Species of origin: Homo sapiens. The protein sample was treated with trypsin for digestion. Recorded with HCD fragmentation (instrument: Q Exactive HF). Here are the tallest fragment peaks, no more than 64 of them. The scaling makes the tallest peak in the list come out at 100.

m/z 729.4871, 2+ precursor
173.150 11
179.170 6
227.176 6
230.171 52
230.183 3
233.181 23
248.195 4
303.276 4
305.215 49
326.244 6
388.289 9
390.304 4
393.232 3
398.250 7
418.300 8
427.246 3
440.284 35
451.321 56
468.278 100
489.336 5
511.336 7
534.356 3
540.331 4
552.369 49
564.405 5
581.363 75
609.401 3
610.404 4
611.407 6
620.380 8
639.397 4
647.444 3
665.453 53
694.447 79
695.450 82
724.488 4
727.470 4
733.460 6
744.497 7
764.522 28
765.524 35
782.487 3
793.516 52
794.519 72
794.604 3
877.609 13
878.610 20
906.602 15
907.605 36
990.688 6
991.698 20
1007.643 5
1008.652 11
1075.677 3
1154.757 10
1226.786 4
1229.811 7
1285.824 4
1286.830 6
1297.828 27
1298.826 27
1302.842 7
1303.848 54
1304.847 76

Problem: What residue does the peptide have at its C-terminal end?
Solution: Lysine, symbol K.

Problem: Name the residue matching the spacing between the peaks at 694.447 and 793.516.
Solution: The separation is 99.069, consistent with valine (V) at residue mass 99.068.

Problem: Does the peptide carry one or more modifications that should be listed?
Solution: Yes, namely a TMTpro tag on the N-terminus and a TMTpro tag on K7.

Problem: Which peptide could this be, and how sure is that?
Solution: [TMTpro]-YLLVLTK[TMTpro] [0.95]

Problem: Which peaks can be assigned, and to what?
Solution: y1 451.321, y2 552.369, y3 665.453, y4 764.522, y5 877.609, y6 990.688, b1 468.278, b2 581.363, b3 694.447, b4 793.516, b5 906.602, b6 1007.643, y2-H2O 534.356, y3-H2O 647.444, a1 440.284, a4 765.524, a5 878.610, int(LL) 227.176, int(LLV) 326.244, intact tag 305.215

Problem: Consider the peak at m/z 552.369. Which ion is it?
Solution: mz=552.369; ion=y2; description=the last 2 residues (TK), charge 1+

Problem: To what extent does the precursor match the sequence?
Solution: The expected m/z is 729.4830, making the error +5.6 ppm.